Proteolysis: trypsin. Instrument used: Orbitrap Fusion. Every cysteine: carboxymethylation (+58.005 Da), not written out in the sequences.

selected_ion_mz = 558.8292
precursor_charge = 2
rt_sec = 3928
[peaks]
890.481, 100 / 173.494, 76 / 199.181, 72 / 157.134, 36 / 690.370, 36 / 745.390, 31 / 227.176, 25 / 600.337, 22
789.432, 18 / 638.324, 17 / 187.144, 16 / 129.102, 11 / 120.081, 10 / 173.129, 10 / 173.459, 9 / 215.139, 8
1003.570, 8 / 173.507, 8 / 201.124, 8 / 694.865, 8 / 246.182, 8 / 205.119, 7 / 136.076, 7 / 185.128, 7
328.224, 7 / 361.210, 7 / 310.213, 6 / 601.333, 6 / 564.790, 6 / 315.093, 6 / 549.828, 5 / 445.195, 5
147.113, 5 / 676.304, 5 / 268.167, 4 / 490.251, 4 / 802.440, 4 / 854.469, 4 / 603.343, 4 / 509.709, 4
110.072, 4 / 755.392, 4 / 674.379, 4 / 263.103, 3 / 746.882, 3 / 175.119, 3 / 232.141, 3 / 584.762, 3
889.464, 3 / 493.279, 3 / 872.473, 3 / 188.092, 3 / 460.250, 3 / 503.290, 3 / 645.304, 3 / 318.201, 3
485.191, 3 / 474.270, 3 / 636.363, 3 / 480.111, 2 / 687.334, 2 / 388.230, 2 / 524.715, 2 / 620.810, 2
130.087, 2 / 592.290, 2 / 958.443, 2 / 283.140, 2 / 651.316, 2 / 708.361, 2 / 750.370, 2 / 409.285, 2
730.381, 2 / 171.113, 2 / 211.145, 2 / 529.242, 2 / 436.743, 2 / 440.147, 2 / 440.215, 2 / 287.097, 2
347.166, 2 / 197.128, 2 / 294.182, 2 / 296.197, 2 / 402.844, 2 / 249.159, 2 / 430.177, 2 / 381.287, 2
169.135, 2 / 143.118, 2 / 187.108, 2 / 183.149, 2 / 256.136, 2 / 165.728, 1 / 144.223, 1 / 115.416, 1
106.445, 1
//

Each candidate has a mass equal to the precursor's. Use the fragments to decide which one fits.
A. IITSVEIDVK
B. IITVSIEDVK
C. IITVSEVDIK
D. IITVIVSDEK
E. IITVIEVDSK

Chosen: B (IITVSIEDVK). Matches among the b and y ions: 9 for A, 11 for B, 8 for C, 7 for D and 7 for E.

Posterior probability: 99%
Annotated peaks: 147.113 y1, 246.182 y2, 361.210 y3, 490.251 y4, 603.343 y5, 690.370 y6, 789.432 y7, 890.481 y8, 1003.570 y9, 227.176 b2, 328.224 b3, 129.102 y1-H2O, 130.087 y1-NH3, 872.473 y8-H2O, 436.743 y8-H2O²⁺, 493.279 y9-H2O²⁺, 310.213 b3-H2O, 409.285 b4-H2O, 199.181 a2, 549.828 precursor-H2O²⁺, 173.129 int TV-CO, 187.108 int VS, 187.144 int IT-CO, 197.128 int IT-H2O, 201.124 int TV, 215.139 int IT, 445.195 int SIED